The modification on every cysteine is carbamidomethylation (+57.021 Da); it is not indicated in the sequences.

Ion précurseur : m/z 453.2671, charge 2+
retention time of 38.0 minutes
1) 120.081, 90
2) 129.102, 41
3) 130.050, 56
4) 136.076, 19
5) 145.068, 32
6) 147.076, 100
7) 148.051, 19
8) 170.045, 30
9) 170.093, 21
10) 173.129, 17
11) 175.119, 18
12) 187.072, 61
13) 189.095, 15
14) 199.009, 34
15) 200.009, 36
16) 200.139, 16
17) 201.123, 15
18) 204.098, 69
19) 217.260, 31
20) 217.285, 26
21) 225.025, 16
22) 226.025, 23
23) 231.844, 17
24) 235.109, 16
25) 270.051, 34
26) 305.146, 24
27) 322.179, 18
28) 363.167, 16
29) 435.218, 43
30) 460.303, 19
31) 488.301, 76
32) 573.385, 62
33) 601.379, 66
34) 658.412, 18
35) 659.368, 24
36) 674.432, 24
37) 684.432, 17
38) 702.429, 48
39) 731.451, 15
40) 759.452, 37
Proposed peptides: {"RAFIITGQ": "highly likely"}
Molecular formula: C41H68N12O11; Calculated mass: 904.5131 Da; Mass error: +7.3 ppm; Backbone bonds with an ion: 4 of 7; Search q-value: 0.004; Neutral mass: 904.520 Da; Residues whose order the peaks leave open: R1-I4
Ions assigned: 120.081: immonium F, 130.050: y1-NH3, 147.076: y1, 187.072: y2-NH3, 204.098: y2, 305.146: y3, 460.303: a4, 488.301: b4, 573.385: a5, 601.379: b5, 674.432: a6, 702.429: b6, 759.452: b7

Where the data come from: The biological material was derived from Homo sapiens. Proteins were cut into peptides with trypsin. Instrument: Q Exactive, HCD.